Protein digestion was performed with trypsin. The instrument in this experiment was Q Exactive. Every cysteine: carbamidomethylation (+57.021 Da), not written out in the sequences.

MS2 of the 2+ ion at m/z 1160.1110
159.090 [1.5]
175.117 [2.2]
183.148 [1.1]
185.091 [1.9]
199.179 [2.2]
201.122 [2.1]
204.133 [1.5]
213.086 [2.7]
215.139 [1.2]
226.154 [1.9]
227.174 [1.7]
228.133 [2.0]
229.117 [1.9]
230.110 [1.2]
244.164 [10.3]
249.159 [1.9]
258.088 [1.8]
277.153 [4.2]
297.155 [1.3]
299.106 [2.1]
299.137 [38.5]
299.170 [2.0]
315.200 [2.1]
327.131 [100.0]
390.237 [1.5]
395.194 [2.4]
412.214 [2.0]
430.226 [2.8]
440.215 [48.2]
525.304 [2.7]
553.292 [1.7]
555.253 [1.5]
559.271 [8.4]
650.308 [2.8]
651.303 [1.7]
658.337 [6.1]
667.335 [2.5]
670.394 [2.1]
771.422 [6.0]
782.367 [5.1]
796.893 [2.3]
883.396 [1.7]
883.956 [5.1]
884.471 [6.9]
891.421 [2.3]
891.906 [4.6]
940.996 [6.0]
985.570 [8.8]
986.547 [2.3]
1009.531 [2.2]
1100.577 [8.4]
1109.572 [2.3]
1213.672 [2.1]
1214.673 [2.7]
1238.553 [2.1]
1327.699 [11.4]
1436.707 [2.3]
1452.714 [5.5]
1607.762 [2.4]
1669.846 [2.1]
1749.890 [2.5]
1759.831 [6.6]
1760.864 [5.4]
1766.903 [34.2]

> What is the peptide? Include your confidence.
YYLLPDNLNLDTLLVEDAPK
Probability correct: 0.99

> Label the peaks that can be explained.
internal PD-CO = 185.091, internal LL-CO = 199.179, internal LD-CO = 201.122, internal PD = 213.086, internal TL = 215.139, y2-H2O+ = 226.154, internal LL = 227.174, internal NL = 228.133, internal LD = 229.117, y2+ = 244.164, internal YL-CO = 249.159, internal YL = 277.153, a2+ = 299.137, y3+ = 315.200, b2+ = 327.131, internal YLL = 390.237, y4-H2O+ = 412.214, y4+ = 430.226, b3+ = 440.215, a4+ = 525.304, b4+ = 553.292, y5+ = 559.271, y6+ = 658.337, internal PDNLNL = 667.335, y7+ = 771.422, y16++ = 883.956, y10+ = 1100.577, y12+ = 1327.699, y15+ = 1669.846, y16-NH3+ = 1749.890, y16+ = 1766.903

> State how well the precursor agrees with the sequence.
Calculated m/z 1160.1096 implies an error of +1.2 ppm.

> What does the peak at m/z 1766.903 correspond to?
The peak at m/z 1766.903 comes from y16+, that is, the last 16 residues (PDNLNLDTLLVEDAPK), charge 1+.

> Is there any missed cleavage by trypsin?
No missed cleavages.